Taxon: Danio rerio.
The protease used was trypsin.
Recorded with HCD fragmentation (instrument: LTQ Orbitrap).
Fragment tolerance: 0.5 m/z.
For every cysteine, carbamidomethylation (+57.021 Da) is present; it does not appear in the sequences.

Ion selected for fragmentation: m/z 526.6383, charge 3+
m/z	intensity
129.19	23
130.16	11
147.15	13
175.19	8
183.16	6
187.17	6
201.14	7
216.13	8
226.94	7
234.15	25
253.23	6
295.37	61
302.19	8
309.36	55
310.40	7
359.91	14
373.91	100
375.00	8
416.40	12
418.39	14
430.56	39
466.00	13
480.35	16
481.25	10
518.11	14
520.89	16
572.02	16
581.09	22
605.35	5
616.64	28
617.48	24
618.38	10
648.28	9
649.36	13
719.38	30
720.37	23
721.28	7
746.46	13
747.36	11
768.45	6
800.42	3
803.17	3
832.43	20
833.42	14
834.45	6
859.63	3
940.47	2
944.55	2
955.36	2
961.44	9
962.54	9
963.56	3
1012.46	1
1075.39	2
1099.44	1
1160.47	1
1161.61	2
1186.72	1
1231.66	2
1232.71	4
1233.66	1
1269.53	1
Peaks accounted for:
mz,ion
147.15,y(1) +K
234.15,y(2) +S
418.39,y(4) +AI
648.28,y(6) +TE
719.38,y(7) +A
832.43,y(8) +I
961.44,y(9) +E
480.35,b(4)
309.36,b(5)^2 +H
746.46,b(6) +E
373.91,b(6)^2
859.63,b(7) +I
430.56,b(7)^2
466.00,b(8)^2 +A
581.09,b(10)^2 +TE
1231.66,b(11) +A
616.64,b(11)^2
129.19,y(1)-H2O
216.13,y(2)-H2O
944.55,y(9)-NH3
253.23,b(2)-NH3
572.02,b(10)-H2O^2
520.89,p-H2O^3
833.42,y(8)+i
Peptide: LRPIHEIATEAISK [confident]
PTMs: none; Molecular formula: C70H120N20O21; Theoretical neutral mass: 1576.8937 Da; Neutral mass: 1576.893 Da; Termini: one end was not made by the enzyme; Order not fixed by the main ion series: L1-I4, T9-E10